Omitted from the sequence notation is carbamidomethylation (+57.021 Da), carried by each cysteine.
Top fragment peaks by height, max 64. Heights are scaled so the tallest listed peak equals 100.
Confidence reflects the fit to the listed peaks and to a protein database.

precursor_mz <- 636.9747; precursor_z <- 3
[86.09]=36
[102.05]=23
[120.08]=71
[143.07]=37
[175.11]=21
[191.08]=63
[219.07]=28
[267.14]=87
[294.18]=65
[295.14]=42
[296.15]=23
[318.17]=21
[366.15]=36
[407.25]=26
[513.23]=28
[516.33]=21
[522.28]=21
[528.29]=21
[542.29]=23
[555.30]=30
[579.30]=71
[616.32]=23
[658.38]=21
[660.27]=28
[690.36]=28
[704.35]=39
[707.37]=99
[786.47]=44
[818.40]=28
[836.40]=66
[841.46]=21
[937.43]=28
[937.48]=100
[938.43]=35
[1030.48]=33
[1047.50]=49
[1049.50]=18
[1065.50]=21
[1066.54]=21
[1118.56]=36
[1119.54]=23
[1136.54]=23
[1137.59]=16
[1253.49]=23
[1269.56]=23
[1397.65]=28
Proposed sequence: SMFFFLAQTEQGDIFK (90%)
Mods: none; Chemical formula: C90H129N19O25S; Calculated monoisotopic mass: 1907.9128 Da; Explained intensity: 48%; Bonds covered: 10 of 15; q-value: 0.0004; From protein: Splicing factor 3B subunit 3 (SF3B3, Q15393); Residues: 297-312; Measured neutral mass: 1907.902 Da; Order not fixed by the main ion series: S1-F3, G12-D13, F15-K16
Ions assigned:
m/z 102.05: imm E
m/z 191.08: a2
m/z 294.18: y2
m/z 366.15: b3
m/z 407.25: y3
m/z 579.30: y5
m/z 616.32: y11-H2O²⁺
m/z 660.27: b5
m/z 690.36: y6-NH3
m/z 707.37: y6
m/z 818.40: y7-H2O
m/z 836.40: y7
m/z 937.48: y8
m/z 1047.50: y9-H2O
m/z 1065.50: y9
m/z 1118.56: y10-H2O
m/z 1119.54: y10-NH3
m/z 1136.54: y10

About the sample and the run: Sample from Homo sapiens. Proteins were subjected to digestion with trypsin. The data come from TripleTOF 5600.